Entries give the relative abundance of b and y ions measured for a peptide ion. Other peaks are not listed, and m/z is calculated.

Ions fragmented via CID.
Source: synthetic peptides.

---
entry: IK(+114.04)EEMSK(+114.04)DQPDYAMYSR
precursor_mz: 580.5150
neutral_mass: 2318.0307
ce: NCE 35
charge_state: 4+
mzs: [175.119, 213.111, 243.140, 262.151, 278.631, 314.150, 356.229, 358.846, 373.181, 395.681, 397.189, 416.697, 425.214, 439.875, 453.195, 472.226, 485.272, 496.558, 501.721, 510.568, 525.568, 537.766, 556.255, 564.923, 565.750, 569.248, 588.602, 595.280, 614.314, 623.264, 627.292, 632.282, 655.277, 659.309, 686.636, 707.835, 715.647, 735.990, 744.333, 745.355, 765.349, 787.849, 790.355, 832.387, 846.880, 882.399, 917.890, 947.919, 1002.435, 1029.451]
intensities: [2, 11, 2, 9, 15, 8, 2, 4, 4, 13, 3, 3, 88, 3, 1, 2, 3, 4, 17, 11, 4, 15, 100, 29, 10, 12, 10, 11, 5, 5, 40, 10, 2, 50, 5, 2, 1, 4, 2, 13, 88, 6, 19, 2, 34, 90, 1, 5, 2, 1]
label: ["y1", "y3++", "b3++", "y2", "y4++", "y5++", "b2", "b7+++", "b5++", "y6++", "b8+++", "b6++", "y3", "b9+++", "y7++", "b10+++", "b3", "y11+++", "y8++", "b11+++", "y12+++", "b7++", "y4", "b12+++", "y9++", "y13+++", "b13+++", "b8++", "b4", "y10++", "y5", "b14+++", "y15+++", "b9++", "b15+++", "b10++", "b16+++", "y16+++", "y11++", "b5", "b11++", "y12++", "y6", "b6", "b12++", "b13++", "y14++", "b14++", "y8", "b15++"]

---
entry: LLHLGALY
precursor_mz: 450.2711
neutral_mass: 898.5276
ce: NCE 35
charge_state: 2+
mzs: [182.081, 295.165, 359.734, 364.234, 423.224, 477.318, 534.340, 536.308, 605.377, 673.367, 718.461]
intensities: [51, 11, 8, 4, 1, 3, 1, 3, 20, 3, 100]
label: ["y1", "y2", "b7++", "b3", "y4", "b4", "b5", "y5", "b6", "y6", "b7"]

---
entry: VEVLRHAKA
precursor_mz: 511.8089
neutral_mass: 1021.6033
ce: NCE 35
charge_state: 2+
mzs: [218.150, 229.118, 289.187, 328.187, 348.219, 367.719, 397.753, 403.238, 426.246, 441.271, 462.275, 467.285, 582.347, 597.372, 695.431, 734.431, 794.500, 805.468, 923.542]
intensities: [2, 11, 4, 4, 2, 2, 29, 6, 5, 1, 7, 100, 6, 7, 11, 11, 14, 26, 1]
label: ["y2", "b2", "y3", "b3", "y6++", "b6++", "y7++", "b7++", "y4", "b4", "y8++", "b8++", "y5", "b5", "y6", "b6", "y7", "b7", "y8"]

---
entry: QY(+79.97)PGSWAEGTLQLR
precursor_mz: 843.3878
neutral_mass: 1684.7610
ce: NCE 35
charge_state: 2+
mzs: [288.203, 372.096, 408.732, 416.262, 444.251, 469.148, 526.170, 529.346, 537.291, 609.317, 613.202, 630.393, 657.844, 687.415, 779.359, 799.281, 816.457, 870.318, 887.495, 999.361, 1056.382, 1073.574, 1157.430, 1160.606, 1217.627, 1270.514, 1314.680, 1398.573, 1511.657]
intensities: [6, 23, 2, 18, 3, 4, 5, 23, 1, 2, 5, 9, 71, 58, 17, 30, 67, 8, 61, 10, 3, 21, 2, 5, 5, 4, 100, 2, 4]
label: ["y2", "b2", "y7++", "y3", "y8++", "b3", "b4", "y4", "y9++", "y11++", "b5", "y5", "y12++", "y6", "y13++", "b6", "y7", "b7", "y8", "b8", "b9", "y9", "b10", "y10", "y11", "b11", "y12", "b12", "b13"]

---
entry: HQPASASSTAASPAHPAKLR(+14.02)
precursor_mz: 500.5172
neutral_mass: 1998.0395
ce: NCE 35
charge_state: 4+
mzs: [189.135, 266.125, 296.646, 299.705, 330.866, 340.162, 368.235, 378.224, 383.678, 403.753, 411.907, 430.314, 434.215, 440.918, 452.280, 467.888, 469.720, 469.928, 493.607, 495.796, 521.247, 522.618, 531.314, 548.755, 566.833, 578.648, 592.284, 598.404, 617.357, 660.873, 679.316, 701.329, 704.389, 749.855, 766.348, 867.396]
intensities: [1, 1, 2, 1, 3, 3, 4, 3, 4, 3, 13, 1, 7, 8, 18, 7, 12, 21, 2, 4, 1, 5, 100, 4, 57, 2, 5, 6, 12, 9, 5, 1, 3, 1, 3, 1]
label: ["y1", "b2", "b6++", "y5++", "y9+++", "b7++", "y6++", "y11+++", "b8++", "y7++", "y12+++", "y3", "b4", "y13+++", "y8++", "b15+++", "b10++", "y14+++", "y15+++", "y9++", "b5", "y16+++", "y10++", "b12++", "y11++", "y18+++", "b6", "y5", "y12++", "y13++", "b7", "b15++", "y14++", "b16++", "b8", "b9"]

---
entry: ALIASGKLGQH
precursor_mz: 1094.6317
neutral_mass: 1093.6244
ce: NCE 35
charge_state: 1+
mzs: [341.157, 369.250, 454.241, 456.282, 513.303, 582.336, 639.357, 641.398, 726.389, 754.482, 797.426, 811.504, 910.510, 939.562, 1023.595]
intensities: [2, 2, 7, 4, 6, 8, 17, 18, 30, 75, 27, 23, 14, 100, 2]
label: ["y3", "b4", "y4", "b5", "b6", "y5", "y6", "b7", "y7", "b8", "y8", "b9", "y9", "b10", "y10"]

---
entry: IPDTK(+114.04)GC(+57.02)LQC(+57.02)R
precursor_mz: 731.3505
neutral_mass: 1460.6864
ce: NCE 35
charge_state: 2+
mzs: [326.171, 335.150, 427.219, 463.208, 518.245, 568.769, 576.292, 626.282, 669.357, 674.808, 736.323, 793.344, 886.409, 999.493, 1035.482, 1127.551, 1136.530, 1251.557, 1287.582]
intensities: [2, 5, 2, 6, 3, 9, 5, 7, 9, 100, 1, 30, 3, 3, 7, 3, 6, 5, 1]
label: ["b3", "y2", "b4", "y3", "y7++", "y8++", "y4", "y9++", "b5", "y10++", "y5", "y6", "b7", "b8", "y7", "b9", "y8", "y9", "b10"]

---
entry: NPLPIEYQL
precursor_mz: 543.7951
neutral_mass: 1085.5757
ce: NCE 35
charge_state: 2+
mzs: [212.103, 260.160, 325.187, 422.240, 423.224, 535.324, 552.266, 664.366, 665.350, 762.403, 827.430, 875.487, 955.488, 972.540]
intensities: [5, 15, 9, 23, 24, 100, 6, 80, 23, 11, 47, 2, 86, 5]
label: ["b2", "y2", "b3", "b4", "y3", "b5", "y4", "b6", "y5", "y6", "b7", "y7", "b8", "y8"]

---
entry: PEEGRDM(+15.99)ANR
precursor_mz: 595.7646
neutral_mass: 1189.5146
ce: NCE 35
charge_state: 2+
mzs: [175.119, 227.103, 289.162, 356.145, 360.199, 418.196, 451.687, 482.717, 507.234, 508.709, 547.238, 569.268, 622.261, 684.295, 778.362, 831.330, 835.384, 902.367, 1016.410]
intensities: [2, 2, 2, 6, 4, 33, 2, 100, 48, 12, 9, 14, 5, 76, 1, 3, 3, 1, 9]
label: ["y1", "b2", "y2", "b3", "y3", "y7++", "b8++", "y8++", "y4", "b9++", "y9++", "b5", "y5", "b6", "y6", "b7", "y7", "b8", "b9"]

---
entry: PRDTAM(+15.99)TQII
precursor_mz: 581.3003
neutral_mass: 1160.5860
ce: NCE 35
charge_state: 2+
mzs: [245.186, 254.161, 344.658, 369.188, 373.245, 395.182, 459.211, 470.236, 474.292, 515.753, 541.273, 621.328, 688.308, 789.356, 917.415, 1030.499]
intensities: [7, 3, 1, 2, 1, 3, 58, 2, 4, 100, 5, 1, 13, 5, 29, 4]
label: ["y2", "b2", "b6++", "b3", "y3", "b7++", "b8++", "b4", "y4", "b9++", "b5", "y5", "b6", "b7", "b8", "b9"]

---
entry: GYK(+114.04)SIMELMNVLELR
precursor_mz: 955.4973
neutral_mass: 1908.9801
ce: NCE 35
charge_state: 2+
mzs: [288.203, 417.246, 463.230, 530.330, 550.262, 629.398, 663.346, 743.441, 794.387, 811.899, 845.455, 874.482, 923.429, 926.987, 987.566, 1036.513, 1116.608, 1167.554, 1247.649, 1281.597, 1360.733, 1380.665, 1447.765, 1493.749, 1622.792, 1689.903, 1735.876]
intensities: [27, 34, 46, 62, 12, 26, 42, 71, 30, 2, 43, 84, 32, 5, 56, 47, 47, 38, 100, 7, 17, 22, 48, 45, 16, 1, 19]
label: ["y2", "y3", "b3", "y4", "b4", "y5", "b5", "y6", "b6", "b13++", "y13++", "y7", "b7", "y14++", "y8", "b8", "y9", "b9", "y10", "b10", "y11", "b11", "y12", "b12", "b13", "y13", "b14"]

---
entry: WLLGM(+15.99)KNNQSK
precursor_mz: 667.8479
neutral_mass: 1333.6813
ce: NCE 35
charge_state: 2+
mzs: [234.145, 300.171, 413.255, 461.724, 476.246, 487.250, 518.266, 574.808, 590.289, 617.312, 718.384, 745.407, 859.449, 865.420, 922.441, 973.492, 1035.525, 1101.551, 1188.583]
intensities: [7, 27, 10, 10, 10, 13, 100, 27, 20, 7, 13, 10, 10, 7, 47, 10, 43, 10, 10]
label: ["y2", "b2", "b3", "y8++", "y4", "b8++", "y9++", "y10++", "y5", "b5", "y6", "b6", "b7", "y7", "y8", "b8", "y9", "b9", "b10"]